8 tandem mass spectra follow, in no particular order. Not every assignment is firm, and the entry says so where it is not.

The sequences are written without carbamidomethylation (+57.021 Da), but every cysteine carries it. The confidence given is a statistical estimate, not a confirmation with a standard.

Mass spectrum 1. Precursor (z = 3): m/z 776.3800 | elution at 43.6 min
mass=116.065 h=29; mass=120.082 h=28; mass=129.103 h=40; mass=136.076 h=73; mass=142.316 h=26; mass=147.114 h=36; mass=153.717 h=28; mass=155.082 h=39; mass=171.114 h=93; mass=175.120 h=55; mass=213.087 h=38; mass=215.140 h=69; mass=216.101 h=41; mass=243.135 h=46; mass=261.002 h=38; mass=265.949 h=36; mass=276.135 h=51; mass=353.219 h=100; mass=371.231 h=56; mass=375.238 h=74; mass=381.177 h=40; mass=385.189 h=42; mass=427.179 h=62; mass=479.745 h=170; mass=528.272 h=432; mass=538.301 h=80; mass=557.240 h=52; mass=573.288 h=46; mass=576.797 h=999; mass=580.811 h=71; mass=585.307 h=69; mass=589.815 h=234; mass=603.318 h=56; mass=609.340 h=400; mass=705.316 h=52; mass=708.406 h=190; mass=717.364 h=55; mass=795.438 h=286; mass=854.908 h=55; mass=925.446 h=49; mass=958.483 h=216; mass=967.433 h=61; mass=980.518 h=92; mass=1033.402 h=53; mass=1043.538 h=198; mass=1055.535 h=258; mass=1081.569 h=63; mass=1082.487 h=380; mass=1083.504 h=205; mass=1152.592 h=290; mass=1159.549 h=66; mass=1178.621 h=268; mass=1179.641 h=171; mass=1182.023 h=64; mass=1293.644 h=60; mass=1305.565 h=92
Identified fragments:
175.120: y1 +R
375.238: y3 +SI
538.301: y4 +Y
609.340: y5 +A
708.406: y6 +V
795.438: y7 +S
980.518: y9 +GQ
1081.569: y10 +T
1178.621: y11 +P
589.815: y11++
1293.644: y12 +D
243.135: b2 +EL
580.811: y11-H2O++
215.140: a2
120.082: F immonium
136.076: Y immonium
Proposed peptides:
  ELSDFQTNVDPTGQSVAYSIR - 0.99
Calculated mass: 2326.1077 Da
Error: +4.5 ppm
From protein: Signal-regulatory protein gamma (SIRPG, Q9P1W8)
Species: Homo sapiens
Observed mass: 2326.118 Da

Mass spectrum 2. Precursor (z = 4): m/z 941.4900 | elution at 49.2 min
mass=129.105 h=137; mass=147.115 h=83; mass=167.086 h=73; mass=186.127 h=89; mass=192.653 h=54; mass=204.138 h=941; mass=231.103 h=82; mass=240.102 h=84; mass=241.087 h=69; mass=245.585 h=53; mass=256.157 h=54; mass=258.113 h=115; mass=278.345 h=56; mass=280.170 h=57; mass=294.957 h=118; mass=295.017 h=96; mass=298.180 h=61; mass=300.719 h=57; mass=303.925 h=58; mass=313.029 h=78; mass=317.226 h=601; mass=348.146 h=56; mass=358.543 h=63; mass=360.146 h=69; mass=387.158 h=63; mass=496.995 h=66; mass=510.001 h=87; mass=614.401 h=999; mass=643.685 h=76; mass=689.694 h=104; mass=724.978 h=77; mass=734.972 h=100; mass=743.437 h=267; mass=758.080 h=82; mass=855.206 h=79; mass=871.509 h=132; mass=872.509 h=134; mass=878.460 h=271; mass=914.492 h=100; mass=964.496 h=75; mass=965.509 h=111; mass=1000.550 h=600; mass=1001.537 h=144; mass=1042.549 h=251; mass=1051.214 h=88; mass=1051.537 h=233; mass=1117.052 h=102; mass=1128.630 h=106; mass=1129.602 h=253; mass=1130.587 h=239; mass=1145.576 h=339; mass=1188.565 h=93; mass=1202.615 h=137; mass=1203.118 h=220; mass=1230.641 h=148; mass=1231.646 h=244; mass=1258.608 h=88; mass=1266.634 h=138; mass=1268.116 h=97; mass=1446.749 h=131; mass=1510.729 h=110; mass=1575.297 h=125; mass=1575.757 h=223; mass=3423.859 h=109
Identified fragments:
147.115: y1 +K
204.138: y2 +G
317.226: y3 +I
614.401: y6 +PSI
743.437: y7 +E
871.509: y8 +Q
1000.550: y9 +E
1129.602: y10 +E
1230.641: y11 +T
964.496: y27+++
1446.749: b27++
1575.297: b29++ +QE
129.105: y1-H2O
186.127: y2-H2O
1268.116: y24-H2O++
872.509: y8 iso1
Proposed peptides:
  VFQKALGKLKPNTPFAATSSM[+15.9949]GLETEEQEPSIIGK - 0.60
Observed mass: 3761.931 Da

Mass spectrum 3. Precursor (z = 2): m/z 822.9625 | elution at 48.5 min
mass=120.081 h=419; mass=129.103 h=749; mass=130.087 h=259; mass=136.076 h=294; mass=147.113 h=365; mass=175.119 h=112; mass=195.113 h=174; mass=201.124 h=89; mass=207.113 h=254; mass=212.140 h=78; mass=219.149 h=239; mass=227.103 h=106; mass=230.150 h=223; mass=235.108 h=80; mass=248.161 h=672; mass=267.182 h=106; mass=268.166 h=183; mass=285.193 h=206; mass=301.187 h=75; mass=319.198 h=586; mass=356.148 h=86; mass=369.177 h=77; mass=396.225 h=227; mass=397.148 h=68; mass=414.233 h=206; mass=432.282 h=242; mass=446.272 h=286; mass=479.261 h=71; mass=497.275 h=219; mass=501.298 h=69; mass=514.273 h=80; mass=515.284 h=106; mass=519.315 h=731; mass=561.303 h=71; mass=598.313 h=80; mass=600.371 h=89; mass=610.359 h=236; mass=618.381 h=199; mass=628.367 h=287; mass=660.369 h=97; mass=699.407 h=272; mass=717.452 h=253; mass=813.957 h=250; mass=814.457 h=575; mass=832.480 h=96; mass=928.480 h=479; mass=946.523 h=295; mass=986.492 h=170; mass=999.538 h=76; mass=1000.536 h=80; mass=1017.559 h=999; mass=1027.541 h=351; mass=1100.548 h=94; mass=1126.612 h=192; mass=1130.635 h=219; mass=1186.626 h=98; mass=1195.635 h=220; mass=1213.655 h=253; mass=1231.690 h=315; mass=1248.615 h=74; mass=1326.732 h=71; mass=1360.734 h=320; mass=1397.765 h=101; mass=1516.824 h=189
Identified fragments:
147.113: y1 +K
248.161: y2 +T
319.198: y3 +A
432.282: y4 +L
519.315: y5 +S
618.381: y6 +V
717.452: y7 +V
832.480: y8 +D
946.523: y9 +N
1017.559: y10 +A
1130.635: y11 +I
1231.690: y12 +T
1360.734: y13 +E
1516.824: y15 +GV
285.193: b3 +KGV
414.233: b4 +E
515.284: b5 +T
628.367: b6 +I
699.407: b7 +A
928.480: b9 +ND
1027.541: b10 +V
514.273: b10++
1126.612: b11 +V
1213.655: b12 +S
1326.732: b13 +L
1397.765: b14 +A
129.103: y1-H2O
130.087: y1-NH3
230.150: y2-H2O
301.187: y3-H2O
600.371: y6-H2O
1000.536: y10-NH3
267.182: b3-H2O
268.166: b3-NH3
396.225: b4-H2O
497.275: b5-H2O
610.359: b6-H2O
1195.635: b12-H2O
813.957: precursor-H2O++
814.457: precursor-NH3++
201.124: int(SL)
Proposed peptides:
  KGVETIANDVVSLATK - 0.99
Calculated mass: 1643.9094 Da
Error: +0.6 ppm
From protein: Dihydrolipoyllysine-residue acetyltransferase component of pyruvate dehydrogenase complex, mitochondrial (DLAT, P10515)
Species: Homo sapiens
Observed mass: 1643.910 Da

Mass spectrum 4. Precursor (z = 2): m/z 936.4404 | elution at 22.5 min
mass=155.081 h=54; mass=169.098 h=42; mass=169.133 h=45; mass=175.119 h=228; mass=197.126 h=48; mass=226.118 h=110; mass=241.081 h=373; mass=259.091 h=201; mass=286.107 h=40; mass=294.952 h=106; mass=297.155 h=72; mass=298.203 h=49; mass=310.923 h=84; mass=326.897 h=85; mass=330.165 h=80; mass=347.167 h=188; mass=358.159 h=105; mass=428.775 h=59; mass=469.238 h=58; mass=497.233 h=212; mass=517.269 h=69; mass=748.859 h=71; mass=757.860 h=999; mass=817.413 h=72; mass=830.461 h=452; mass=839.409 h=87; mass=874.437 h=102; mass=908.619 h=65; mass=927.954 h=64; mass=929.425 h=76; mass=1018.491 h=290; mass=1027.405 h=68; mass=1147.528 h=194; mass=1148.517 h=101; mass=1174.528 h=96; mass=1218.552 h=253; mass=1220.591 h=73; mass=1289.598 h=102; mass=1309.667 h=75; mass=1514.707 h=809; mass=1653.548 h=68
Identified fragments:
175.119: y1 +R
347.167: y3 +GD
517.269: y5 +GI
817.413: y9
874.437: y10 +G
1018.491: y12 +GS
1147.528: y13 +E
1218.552: y14 +A
1289.598: y15 +A
1514.707: y18 +PGA
757.860: y18++
259.091: b2 +[+42.0106]-SE
358.159: b3 +V
748.859: y18-H2O++
241.081: b2-H2O
330.165: a3
155.081: int(PG)
169.133: int(VP-CO)
197.126: int(VP)
226.118: int(PGA)
297.155: int(PGAA)
497.233: int(PGAAAE)
Proposed peptides:
  [+42.0106]-SEVPGAAAEGSGGSGVGIGDR - 0.99
Calculated mass: 1870.8657 Da
Error: +0.3 ppm
From protein: Endoplasmic reticulum membrane protein complex subunit 7 (EMC7, Q9NPA0)
Species: Homo sapiens
Observed mass: 1870.866 Da

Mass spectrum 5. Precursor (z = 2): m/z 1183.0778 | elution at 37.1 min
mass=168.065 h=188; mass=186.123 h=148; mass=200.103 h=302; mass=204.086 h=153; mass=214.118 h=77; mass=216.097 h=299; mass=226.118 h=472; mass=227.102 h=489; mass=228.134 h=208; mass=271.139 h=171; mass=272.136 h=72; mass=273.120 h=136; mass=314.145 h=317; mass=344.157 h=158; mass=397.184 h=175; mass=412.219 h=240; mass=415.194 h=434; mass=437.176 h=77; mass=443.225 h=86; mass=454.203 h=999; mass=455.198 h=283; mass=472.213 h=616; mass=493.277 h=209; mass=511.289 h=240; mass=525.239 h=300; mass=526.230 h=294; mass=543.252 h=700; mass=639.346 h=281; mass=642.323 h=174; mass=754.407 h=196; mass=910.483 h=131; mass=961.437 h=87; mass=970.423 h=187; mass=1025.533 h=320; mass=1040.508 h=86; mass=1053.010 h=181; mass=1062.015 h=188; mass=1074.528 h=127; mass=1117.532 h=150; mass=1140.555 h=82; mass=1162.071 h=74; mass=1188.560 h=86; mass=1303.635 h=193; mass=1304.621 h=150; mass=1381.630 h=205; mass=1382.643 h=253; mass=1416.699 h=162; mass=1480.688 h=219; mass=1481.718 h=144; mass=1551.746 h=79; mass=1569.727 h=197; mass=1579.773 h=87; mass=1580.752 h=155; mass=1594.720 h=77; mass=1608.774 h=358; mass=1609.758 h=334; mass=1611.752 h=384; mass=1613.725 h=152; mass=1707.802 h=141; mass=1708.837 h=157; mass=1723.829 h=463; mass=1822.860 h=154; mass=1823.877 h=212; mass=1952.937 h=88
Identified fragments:
754.407: y7
1025.533: y9 +RD
1140.555: y10 +D
1303.635: y11 +Y
1416.699: y12 +I
1579.773: y13 +Y
1723.829: y15 +GS
200.103: b2 +[+43.0058]-GV
314.145: b3 +N
415.194: b4 +T
472.213: b5 +G
543.252: b6 +A
642.323: b7 +V
1611.752: b15
226.118: y2-H2O
227.102: y2-NH3
511.289: y5-NH3
639.346: y6-H2O
1074.528: y20-H2O++
397.184: b4-H2O
454.203: b5-H2O
455.198: b5-NH3
525.239: b6-H2O
526.230: b6-NH3
1594.720: b15-NH3
1053.010: b20-NH3++
186.123: int(GK)
214.118: int(VN)
216.097: int(NT)
228.134: int(VQ)
272.136: int(DR)
273.120: int(NTG)
344.157: int(NTGA)
412.219: int(PEGK)
Proposed peptides:
  [+43.0058]-GVNTGAVGSYIYDRDPEGKVQP - 0.99
Calculated mass: 2364.1346 Da
Error: +2.7 ppm
From protein: Cysteine-rich protein 2 (CRIP2, P52943)
Species: Homo sapiens
Observed mass: 2364.141 Da

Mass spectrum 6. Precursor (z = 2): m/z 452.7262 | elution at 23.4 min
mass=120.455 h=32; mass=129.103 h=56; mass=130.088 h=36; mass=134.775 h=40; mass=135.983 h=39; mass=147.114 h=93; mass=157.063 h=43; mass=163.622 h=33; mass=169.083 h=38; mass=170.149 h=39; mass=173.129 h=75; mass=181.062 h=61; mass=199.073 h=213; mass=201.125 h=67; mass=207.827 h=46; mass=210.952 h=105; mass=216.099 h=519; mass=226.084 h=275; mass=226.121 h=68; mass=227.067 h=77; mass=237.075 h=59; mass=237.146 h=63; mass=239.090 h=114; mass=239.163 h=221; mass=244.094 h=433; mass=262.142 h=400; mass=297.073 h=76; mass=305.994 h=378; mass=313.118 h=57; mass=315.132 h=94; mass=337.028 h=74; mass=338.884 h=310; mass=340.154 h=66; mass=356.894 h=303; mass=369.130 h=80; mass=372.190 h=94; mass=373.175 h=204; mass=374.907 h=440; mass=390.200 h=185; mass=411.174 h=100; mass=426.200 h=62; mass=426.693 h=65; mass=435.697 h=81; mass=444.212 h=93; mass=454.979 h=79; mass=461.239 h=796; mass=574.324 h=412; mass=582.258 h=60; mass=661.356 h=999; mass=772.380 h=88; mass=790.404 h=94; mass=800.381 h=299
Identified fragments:
147.114: y1 +K
262.142: y2 +D
390.200: y3 +Q
461.239: y4 +A
574.324: y5 +L
661.356: y6 +S
790.404: y7 +E
244.094: b2 +NE
444.212: b4 +SL
129.103: y1-H2O
130.088: y1-NH3
372.190: y3-H2O
373.175: y3-NH3
226.084: b2-H2O
227.067: b2-NH3
313.118: b3-H2O
426.200: b4-H2O
216.099: a2
173.129: int(SL-CO)
201.125: int(SL)
315.132: int(AQD)
Proposed peptides:
  NESLAQDK - 0.99
Calculated mass: 903.4298 Da
Error: +8.9 ppm
Observed mass: 903.438 Da

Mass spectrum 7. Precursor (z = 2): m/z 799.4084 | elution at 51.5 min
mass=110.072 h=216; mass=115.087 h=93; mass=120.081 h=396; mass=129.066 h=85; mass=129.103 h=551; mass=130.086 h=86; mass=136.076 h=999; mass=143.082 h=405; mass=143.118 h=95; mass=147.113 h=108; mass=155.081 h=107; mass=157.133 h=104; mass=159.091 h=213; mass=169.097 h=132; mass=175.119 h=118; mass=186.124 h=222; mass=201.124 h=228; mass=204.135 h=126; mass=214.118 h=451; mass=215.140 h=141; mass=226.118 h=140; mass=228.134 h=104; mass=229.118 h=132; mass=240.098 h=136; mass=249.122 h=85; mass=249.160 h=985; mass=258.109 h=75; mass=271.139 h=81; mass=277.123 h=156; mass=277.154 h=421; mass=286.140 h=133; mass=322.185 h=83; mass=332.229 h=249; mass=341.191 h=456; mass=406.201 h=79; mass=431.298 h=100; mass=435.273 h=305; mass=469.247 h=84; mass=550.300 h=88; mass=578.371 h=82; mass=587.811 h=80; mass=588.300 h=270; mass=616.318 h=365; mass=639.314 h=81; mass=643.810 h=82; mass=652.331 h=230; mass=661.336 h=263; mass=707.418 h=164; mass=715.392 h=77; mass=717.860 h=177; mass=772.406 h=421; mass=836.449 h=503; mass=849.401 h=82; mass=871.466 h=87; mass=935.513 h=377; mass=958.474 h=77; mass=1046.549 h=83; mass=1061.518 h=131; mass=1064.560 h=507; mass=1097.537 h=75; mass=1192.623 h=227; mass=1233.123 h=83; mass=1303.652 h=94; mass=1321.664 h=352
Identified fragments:
147.113: y1 +K
332.229: y3 +GK
431.298: y4 +V
578.371: y5 +F
707.418: y6 +E
836.449: y7 +E
935.513: y8 +V
1064.560: y9 +E
1192.623: y10 +Q
1321.664: y11 +E
661.336: y11++
277.154: b2 +YL
406.201: b3 +E
129.103: y1-H2O
130.086: y1-NH3
1046.549: y9-H2O
587.811: y10-H2O++
588.300: y10-NH3++
1303.652: y11-H2O
652.331: y11-H2O++
249.160: a2
186.124: int(GK)
201.124: int(EV-CO)
229.118: int(EV)
240.098: int(EQ-H2O)
258.109: int(EQ)
120.081: F immonium
136.076: Y immonium
Proposed peptides:
  YLEQEVEEFVGKK - 0.95
Calculated mass: 1596.8035 Da
Error: -0.8 ppm
From protein: BAG family molecular chaperone regulator 4 (BAG4, O95429)
Species: Homo sapiens
Observed mass: 1596.802 Da

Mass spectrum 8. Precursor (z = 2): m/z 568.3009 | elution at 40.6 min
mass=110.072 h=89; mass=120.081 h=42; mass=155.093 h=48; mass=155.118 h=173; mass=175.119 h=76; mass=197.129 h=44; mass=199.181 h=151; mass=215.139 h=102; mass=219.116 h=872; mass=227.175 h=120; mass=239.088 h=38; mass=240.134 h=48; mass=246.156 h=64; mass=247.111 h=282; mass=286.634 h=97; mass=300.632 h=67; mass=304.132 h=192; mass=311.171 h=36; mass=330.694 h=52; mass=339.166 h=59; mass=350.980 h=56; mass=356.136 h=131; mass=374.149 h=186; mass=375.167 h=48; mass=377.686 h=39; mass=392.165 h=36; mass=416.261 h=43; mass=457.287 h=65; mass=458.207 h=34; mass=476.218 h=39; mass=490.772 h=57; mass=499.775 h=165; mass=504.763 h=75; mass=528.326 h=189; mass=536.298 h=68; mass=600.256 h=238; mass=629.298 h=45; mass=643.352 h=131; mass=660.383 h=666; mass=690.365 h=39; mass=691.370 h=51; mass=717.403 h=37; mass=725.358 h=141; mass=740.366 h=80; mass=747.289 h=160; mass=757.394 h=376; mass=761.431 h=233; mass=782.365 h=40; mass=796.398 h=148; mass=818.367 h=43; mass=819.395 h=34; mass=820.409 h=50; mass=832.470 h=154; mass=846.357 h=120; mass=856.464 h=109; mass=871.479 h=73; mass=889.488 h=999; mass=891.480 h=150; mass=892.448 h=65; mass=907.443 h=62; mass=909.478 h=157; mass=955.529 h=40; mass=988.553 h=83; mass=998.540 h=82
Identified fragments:
175.119: y1 +R
246.156: y2 +A
416.261: y4 +AV
660.383: y6 +PF
330.694: y6++
761.431: y7 +T
832.470: y8 +A
889.488: y9 +G
988.553: y10 +V
247.111: b2 +M[+15.9949]V
304.132: b3 +G
375.167: b4 +A
476.218: b5 +T
643.352: y6-NH3
871.479: y9-H2O
240.134: b3-CH4SO
311.171: b4-CH4SO
458.207: b5-H2O
219.116: a2
536.298: precursor-CH4SO++
120.081: F immonium
Proposed peptides:
  M[+15.9949]VGATPFAVAR - 0.99
Calculated mass: 1134.5856 Da
Error: +1.5 ppm
From protein: Interferon-stimulated gene 20 kDa protein (ISG20, Q96AZ6)
Species: Homo sapiens
Observed mass: 1134.587 Da

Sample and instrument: Sample source (organism): Homo sapiens. The fragmentation method was HCD.